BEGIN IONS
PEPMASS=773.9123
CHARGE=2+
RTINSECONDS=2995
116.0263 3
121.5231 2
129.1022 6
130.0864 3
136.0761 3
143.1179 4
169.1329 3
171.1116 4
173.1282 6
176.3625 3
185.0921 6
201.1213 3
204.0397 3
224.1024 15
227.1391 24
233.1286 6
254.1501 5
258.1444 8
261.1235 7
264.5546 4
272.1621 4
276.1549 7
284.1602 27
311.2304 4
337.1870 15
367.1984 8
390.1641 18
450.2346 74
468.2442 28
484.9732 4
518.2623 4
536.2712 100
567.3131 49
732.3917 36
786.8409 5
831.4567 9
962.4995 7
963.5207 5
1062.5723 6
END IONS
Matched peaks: y1-H2O = 129.1022 | y1-NH3 = 130.0864 | immonium Y = 136.0761 | int(LG-CO) = 143.1179 | int(LG) = 171.1116 | int(TV-CO) = 173.1282 | int(TV) = 201.1213 | b2 = 227.1391 | int(PY-CO) = 233.1286 | int(LGT-H2O) = 254.1501 | y2-H2O = 258.1444 | int(PY) = 261.1235 | int(LGT) = 272.1621 | y2 = 276.1549 | b3 = 284.1602 | b4-H2O = 367.1984 | int(PYE) = 390.1641 | b5-H2O = 468.2442 | y4-H2O = 518.2623 | y4 = 536.2712 | b6-H2O = 567.3131 | y6 = 732.3917 | y7 = 831.4567 | y8 = 962.4995
Top candidate: (+42.01)-ALGTTVMVPVPYEK
Probability correct: 99%
Modified residues: acetylation on the N-terminus
Chemical formula: C71H115N15O21S
Monoisotopic mass: 1545.8113 Da
Intensity explained: 71%
Cleavages seen: 7 of 13
Neutral mass: 1545.810 Da
Residues the ladder does not order: A1-L2, T4-V6, P9-V10, P11-Y12, E13-K14

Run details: Taxonomy: Homo sapiens. Digestion enzyme: trypsin. Precursors were fragmented using HCD.